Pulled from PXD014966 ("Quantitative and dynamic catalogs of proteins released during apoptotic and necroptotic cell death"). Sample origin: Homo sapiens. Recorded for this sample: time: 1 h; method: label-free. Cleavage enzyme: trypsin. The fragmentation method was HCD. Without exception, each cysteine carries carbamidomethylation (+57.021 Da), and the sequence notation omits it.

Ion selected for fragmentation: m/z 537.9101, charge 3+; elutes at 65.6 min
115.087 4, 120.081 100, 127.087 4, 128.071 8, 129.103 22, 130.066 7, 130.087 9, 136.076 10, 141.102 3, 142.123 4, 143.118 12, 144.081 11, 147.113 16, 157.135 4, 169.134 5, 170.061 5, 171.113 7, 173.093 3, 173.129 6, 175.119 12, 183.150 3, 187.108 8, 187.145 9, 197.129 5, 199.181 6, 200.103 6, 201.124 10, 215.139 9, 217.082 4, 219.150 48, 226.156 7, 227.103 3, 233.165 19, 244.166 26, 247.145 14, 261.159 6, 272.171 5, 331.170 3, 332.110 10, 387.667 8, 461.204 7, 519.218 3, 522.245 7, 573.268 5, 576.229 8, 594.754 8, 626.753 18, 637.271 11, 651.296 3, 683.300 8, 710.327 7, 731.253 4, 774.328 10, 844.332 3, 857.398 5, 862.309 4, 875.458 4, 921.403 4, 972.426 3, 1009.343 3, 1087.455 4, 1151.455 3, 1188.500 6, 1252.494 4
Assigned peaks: y1 +K at 147.113; y2 +P at 244.166; y4 +M[Oxidation]M at 522.245; y5 +D at 637.271; y6 +H at 774.328; y6²⁺ at 387.667; y7 +F at 921.403; y7²⁺ at 461.204; y9 +DD at 1151.455; y9²⁺ at 576.229; y10 +T at 1252.494; y10²⁺ at 626.753; y11²⁺ +I at 683.300; b2 +VF at 247.145; y1-H2O at 129.103; y1-NH3 at 130.087; y2-H2O at 226.156; y5-CH4SO at 573.268; y6-CH4SO at 710.327; y7-CH4SO at 857.398; y8-CH4SO at 972.426; y9-CH4SO at 1087.455; y10-CH4SO at 1188.500; y10-CH4SO²⁺ at 594.754; y11-CH4SO²⁺ at 651.296; a2 at 219.150; internal IT-CO at 187.145; internal IT-H2O at 197.129; internal IT at 215.139; internal TD at 217.082; internal FI-CO at 233.165; internal FI at 261.159; internal TDD at 332.110; Imm-F at 120.081
Leading candidate: VFITDDFHDM[Oxidation]MPK [possible, 55%]; alternatively VFITDDFHDMM[Oxidation]PK [possible, 40%]
The doubt is over which residue is modified.
Source protein: Endoplasmin (HSP90B1, P14625); Position in protein: 416-428